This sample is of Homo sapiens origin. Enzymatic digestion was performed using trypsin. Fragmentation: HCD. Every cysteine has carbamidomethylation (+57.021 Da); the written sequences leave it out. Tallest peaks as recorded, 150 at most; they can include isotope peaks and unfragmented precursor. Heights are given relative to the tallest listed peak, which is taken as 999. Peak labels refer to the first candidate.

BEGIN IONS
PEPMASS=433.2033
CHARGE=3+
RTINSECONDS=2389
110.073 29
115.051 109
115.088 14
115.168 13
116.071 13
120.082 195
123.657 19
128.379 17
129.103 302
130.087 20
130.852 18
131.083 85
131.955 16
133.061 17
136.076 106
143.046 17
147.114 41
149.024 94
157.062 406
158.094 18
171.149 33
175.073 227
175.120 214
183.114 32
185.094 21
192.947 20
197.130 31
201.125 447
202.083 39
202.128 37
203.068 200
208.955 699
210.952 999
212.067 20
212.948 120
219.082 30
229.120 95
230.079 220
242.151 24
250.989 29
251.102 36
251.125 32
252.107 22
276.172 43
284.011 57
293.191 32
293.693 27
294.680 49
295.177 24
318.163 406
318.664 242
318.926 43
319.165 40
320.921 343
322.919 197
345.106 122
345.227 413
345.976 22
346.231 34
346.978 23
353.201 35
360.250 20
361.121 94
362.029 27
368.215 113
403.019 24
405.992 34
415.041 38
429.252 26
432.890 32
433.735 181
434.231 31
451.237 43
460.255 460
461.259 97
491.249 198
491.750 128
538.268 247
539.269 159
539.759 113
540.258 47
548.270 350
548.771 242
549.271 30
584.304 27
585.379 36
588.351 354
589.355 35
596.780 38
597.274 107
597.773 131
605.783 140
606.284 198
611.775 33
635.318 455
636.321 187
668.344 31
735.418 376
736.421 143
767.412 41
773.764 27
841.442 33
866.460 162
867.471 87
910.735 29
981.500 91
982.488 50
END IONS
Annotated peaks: 175.120 is y1; 345.227 is y3; 460.255 is y4; 588.351 is y5; 294.680 is y5(2+); 735.418 is y6; 368.215 is y6(2+); 866.460 is y7; 981.500 is y8; 491.249 is y8(2+); 548.270 is y9(2+); 605.783 is y10(2+); 203.068 is b2; 158.094 is y1-NH3; 539.759 is y9-NH3(2+); 596.780 is y10-H2O(2+); 597.274 is y10-NH3(2+); 175.073 is a2; 345.106 is int. DND; 361.121 is int. NDM; 120.082 is imm. F; 346.231 is y3+i; 461.259 is y4+i; 491.750 is y8(2+)+i; 540.258 is y9-NH3(2+)+i; 548.771 is y9(2+)+i; 549.271 is y9(2+)+2i; 589.355 is y5+i; 597.773 is y10-NH3(2+)+i; 606.284 is y10(2+)+i; 736.421 is y6+i; 867.471 is y7+i
Proposed sequence: SDNDMFKDGLR [almost certain, 99%]
Mass error: +8.6 ppm | Backbone bonds with an ion: 9 of 10 | From protein: Rab GTPase-binding effector protein 1 (RABEP1, Q15276) | Position in protein: 393-403 | Observed mass: 1296.588 Da | Residues the ladder does not order: G9-L10